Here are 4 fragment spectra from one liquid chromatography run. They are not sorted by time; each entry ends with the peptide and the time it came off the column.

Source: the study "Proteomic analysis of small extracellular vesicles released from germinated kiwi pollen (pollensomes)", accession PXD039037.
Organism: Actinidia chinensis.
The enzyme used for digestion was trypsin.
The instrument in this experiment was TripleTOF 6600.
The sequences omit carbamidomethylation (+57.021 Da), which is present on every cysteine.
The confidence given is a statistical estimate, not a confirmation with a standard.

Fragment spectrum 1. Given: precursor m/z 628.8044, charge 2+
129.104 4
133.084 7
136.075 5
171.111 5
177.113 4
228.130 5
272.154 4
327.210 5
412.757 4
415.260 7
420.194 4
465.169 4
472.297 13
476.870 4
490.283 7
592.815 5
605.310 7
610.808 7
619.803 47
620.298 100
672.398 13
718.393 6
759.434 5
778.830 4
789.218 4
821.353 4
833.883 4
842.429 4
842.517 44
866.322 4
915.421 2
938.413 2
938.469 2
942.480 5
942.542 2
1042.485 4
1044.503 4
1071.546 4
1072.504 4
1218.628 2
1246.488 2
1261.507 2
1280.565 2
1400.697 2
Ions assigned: 490.28 (y4) | 605.31 (y5) | 619.80 (parent-18(2+)) | 620.30 (parent-17(2+)) | 718.39 (y6) | 821.35 (b8-17) | 942.48 (y8)
Assignment: QGESHLDAMLR 99%
tR = 24.3 min

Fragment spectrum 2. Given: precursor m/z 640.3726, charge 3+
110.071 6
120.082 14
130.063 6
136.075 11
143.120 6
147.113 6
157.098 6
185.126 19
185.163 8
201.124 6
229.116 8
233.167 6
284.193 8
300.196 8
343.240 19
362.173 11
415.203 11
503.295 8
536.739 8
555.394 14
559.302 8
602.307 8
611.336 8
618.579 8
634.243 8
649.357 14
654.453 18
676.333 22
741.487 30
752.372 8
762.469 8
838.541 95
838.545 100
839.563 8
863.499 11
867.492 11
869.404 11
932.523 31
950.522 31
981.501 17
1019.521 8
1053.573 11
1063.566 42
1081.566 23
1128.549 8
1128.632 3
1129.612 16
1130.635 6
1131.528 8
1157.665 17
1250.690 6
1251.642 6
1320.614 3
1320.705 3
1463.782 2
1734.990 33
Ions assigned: 110.07 (Imm-H) | 147.11 (y1) | 185.13 (b2) | 201.12 (internal ID-28) | 229.12 (internal ID) | 284.19 (b3) | 343.24 (y3) | 415.20 (internal MPSV) | 555.39 (y5) | 649.36 (b6) | 654.45 (y6) | 741.49 (y7) | 838.54 (y8) | 863.50 (b8) | 932.52 (b9-18) | 950.52 (b9) | 1053.57 (a10) | 1063.57 (b10-18) | 1081.57 (b10) | 1157.67 (y11) | 1463.78 (b14) | 1734.99 (y16)
Assignment: LAVIDHITSMPSVVIPVK 99%
tR = 37.8 min

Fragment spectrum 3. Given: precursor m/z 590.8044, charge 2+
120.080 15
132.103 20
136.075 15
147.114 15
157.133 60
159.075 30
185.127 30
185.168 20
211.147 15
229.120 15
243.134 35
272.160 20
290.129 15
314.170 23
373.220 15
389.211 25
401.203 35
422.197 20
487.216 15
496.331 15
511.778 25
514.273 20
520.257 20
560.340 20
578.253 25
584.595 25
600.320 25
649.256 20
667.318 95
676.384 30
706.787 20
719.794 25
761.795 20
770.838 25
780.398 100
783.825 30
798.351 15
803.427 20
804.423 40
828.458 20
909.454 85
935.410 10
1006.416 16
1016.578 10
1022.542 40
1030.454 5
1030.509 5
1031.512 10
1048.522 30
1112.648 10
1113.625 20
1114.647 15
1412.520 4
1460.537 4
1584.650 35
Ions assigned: 120.08 (Imm-F) | 159.08 (b2) | 272.16 (b3) | 314.17 (internal ALE) | 389.21 (y3) | 401.20 (b4) | 511.78 (y8(2+)) | 520.26 (y4) | 667.32 (y5) | 780.40 (y6) | 909.45 (y7) | 1022.54 (y8)
Assignment: SALELFMVDR 99%
tR = 38.8 min

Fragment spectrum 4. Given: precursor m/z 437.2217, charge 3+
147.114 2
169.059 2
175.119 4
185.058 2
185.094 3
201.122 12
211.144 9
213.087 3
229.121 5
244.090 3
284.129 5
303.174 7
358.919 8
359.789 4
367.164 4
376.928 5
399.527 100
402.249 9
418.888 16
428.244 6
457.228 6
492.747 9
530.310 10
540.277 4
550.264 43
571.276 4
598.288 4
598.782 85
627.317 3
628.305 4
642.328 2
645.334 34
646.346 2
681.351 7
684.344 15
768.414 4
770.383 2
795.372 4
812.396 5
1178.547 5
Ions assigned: 175.12 (y1) | 211.14 (b2) | 213.09 (internal PD) | 399.53 (y11(3+)) | 457.23 (y8(2+)) | 492.75 (y9(2+)) | 550.26 (y10(2+)) | 598.78 (y11(2+)) | 627.32 (y5) | 684.34 (y6) | 770.38 (b8) | 795.37 (y7-17) | 812.40 (y7) | 1178.55 (y11-18)
Assignment: LPDATQGSDHLR 99%
tR = 18.6 min